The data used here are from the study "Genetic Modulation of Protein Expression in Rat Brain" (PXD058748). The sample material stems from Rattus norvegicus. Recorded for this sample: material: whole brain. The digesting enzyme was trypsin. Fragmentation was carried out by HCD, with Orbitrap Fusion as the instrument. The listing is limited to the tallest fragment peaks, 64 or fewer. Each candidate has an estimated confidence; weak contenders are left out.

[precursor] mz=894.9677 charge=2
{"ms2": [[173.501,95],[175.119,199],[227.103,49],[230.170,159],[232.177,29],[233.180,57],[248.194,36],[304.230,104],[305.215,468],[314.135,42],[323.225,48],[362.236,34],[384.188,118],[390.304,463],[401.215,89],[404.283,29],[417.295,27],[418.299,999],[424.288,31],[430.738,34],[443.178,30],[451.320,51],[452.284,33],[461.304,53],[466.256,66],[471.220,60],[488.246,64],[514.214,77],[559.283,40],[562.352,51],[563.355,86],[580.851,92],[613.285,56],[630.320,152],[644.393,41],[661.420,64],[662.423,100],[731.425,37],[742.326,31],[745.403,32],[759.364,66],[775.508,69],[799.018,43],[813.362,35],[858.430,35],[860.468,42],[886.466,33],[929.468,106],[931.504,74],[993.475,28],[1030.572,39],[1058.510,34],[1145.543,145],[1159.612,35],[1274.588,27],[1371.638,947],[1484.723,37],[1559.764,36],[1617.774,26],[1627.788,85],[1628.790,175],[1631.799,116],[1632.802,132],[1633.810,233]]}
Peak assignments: 175.119 -> y1; 227.103 -> internal-PE; 305.215 -> intact tag; 314.135 -> internal-PES; 384.188 -> y3-NH3; 390.304 -> a1; 401.215 -> y3; 418.299 -> b1; 443.178 -> internal-PESE; 471.220 -> y4-NH3; 488.246 -> y4; 514.214 -> internal-PESEA; 559.283 -> y5; 613.285 -> internal-PESEAV; 630.320 -> y6; 644.393 -> b3; 731.425 -> b4; 759.364 -> y7; 858.430 -> y8; 860.468 -> b5; 929.468 -> y9; 931.504 -> b6; 1030.572 -> b7; 1058.510 -> y10; 1145.543 -> y11; 1159.612 -> b8; 1274.588 -> y12; 1371.638 -> y13
Candidate peptides:
  (tmtpro)-LPESEAVEAASPER, probability 99%
PTMs: a TMTpro tag on the N-terminus | Chemical formula: C70[13C]7H126N18[15N]2O28 | Mass error: -1.0 ppm | Share of listed intensity explained: 65% | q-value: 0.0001 | Taxon: Rattus norvegicus | Residues whose order the peaks leave open: P12-E13